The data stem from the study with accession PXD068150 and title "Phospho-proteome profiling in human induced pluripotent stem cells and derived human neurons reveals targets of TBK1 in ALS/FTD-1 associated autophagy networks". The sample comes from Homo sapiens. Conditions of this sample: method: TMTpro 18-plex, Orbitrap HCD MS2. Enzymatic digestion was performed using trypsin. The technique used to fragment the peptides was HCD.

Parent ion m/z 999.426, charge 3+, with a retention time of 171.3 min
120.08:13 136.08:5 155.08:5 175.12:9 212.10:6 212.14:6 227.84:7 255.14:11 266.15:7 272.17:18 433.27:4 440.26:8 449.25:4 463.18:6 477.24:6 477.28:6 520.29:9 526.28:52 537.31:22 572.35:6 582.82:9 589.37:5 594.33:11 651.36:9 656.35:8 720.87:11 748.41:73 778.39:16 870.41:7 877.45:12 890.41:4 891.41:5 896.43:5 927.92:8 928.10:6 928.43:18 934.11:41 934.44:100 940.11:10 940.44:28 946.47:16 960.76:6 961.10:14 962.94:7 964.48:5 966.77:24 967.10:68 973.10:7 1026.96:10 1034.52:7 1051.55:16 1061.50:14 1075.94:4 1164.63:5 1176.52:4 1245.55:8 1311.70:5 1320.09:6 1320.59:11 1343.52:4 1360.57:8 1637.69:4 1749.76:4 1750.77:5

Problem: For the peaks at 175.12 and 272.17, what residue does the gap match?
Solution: They sit 97.05 apart, and that matches proline (P) (residue mass 97.05).

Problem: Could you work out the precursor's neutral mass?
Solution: 2995.256 Da; that is (m/z − 1.00728) times 3.

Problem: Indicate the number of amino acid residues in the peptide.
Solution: Peptide length = 23 residues.

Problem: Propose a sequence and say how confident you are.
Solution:
  (+304.21)-QRPSYDIFEDS(+79.97)DDS(+79.97)EPGGPPAPR, secure

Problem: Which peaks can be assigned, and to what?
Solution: y1 (175.12); y2 (272.17); y4 (440.26); y5 (537.31); y6 (594.33); y7 (651.36); y8 (748.41); y9 (877.45); b1 (433.27); b2 (589.37); b6 (1051.55); b6++ (526.28); b7 (1164.63); b7++ (582.82); b8 (1311.70); b8++ (656.35); b9++ (720.87); b10++ (778.39); y2-NH3 (255.14); y5-NH3 (520.29); y10-H3PO4 (946.47); y11-H3PO4 (1061.50); y12-H3PO4 (1176.52); y13-H3PO4 (1343.52); b2-NH3 (572.35); b6-NH3 (1034.52); b12-H3PO4++ (870.41); b13-H3PO4++ (927.92); b15-H3PO4++ (1075.94); precursor-H3PO4+++ (966.77); int(PG) (155.08); int(PGG) (212.10); int(PPA) (266.15); int(PSYD) (463.18); int(PGGPPA) (477.24); F immonium (120.08); Y immonium (136.08); precursor-H3PO4+++ isotope (967.10)